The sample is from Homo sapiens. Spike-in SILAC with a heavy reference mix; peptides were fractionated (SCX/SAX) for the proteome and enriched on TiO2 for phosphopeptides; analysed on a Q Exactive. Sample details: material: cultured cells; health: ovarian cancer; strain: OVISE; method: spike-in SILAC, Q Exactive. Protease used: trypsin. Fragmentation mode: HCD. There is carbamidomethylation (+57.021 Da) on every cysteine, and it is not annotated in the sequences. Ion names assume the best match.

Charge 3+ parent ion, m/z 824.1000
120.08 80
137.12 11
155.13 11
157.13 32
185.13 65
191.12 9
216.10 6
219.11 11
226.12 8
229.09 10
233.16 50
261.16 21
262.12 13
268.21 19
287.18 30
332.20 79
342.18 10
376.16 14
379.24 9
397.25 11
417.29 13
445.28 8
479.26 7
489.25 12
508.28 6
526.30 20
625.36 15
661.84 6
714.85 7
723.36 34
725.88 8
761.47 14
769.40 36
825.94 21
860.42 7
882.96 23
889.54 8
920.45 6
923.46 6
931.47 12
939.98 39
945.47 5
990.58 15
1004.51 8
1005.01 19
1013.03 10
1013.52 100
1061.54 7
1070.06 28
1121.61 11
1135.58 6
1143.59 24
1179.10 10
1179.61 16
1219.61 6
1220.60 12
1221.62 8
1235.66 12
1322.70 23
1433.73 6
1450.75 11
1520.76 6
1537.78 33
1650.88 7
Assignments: 1121.61 -> y9 | 1322.70 -> y11 +SN | 661.84 -> y11++ | 1450.75 -> y12 +Q | 725.88 -> y12++ | 1537.78 -> y13 +S | 769.40 -> y13++ | 1650.88 -> y14 +L | 825.94 -> y14++ | 882.96 -> y15++ +N | 939.98 -> y16++ +N | 1013.52 -> y17++ +F | 1070.06 -> y18++ +I | 1143.59 -> y19++ +F | 1179.10 -> y20++ +A | 185.13 -> b2 +IA | 332.20 -> b3 +F | 445.28 -> b4 +I | 1235.66 -> b11 | 479.26 -> y8-NH3++ | 1433.73 -> y12-NH3 | 1520.76 -> y13-NH3 | 931.47 -> y16-NH3++ | 1004.51 -> y17-H2O++ | 1005.01 -> y17-NH3++ | 1061.54 -> y18-NH3++ | 157.13 -> a2 | 229.09 -> internal NN | 120.08 -> imm. F | 1179.61 -> y20++ isotope
Peptide: IAFIFNNLSQSNM[+15.9949]TQKVEELK
Estimated confidence: 0.90
Modified residues: oxidation on M13
Bonds covered: 12 of 20
Source protein: CCR4-NOT transcription complex subunit 1 (CNOT1, A5YKK6)
Protein positions: 1099-1119
Precursor neutral mass: 2469.278 Da
Residues the ladder does not order: M13-K21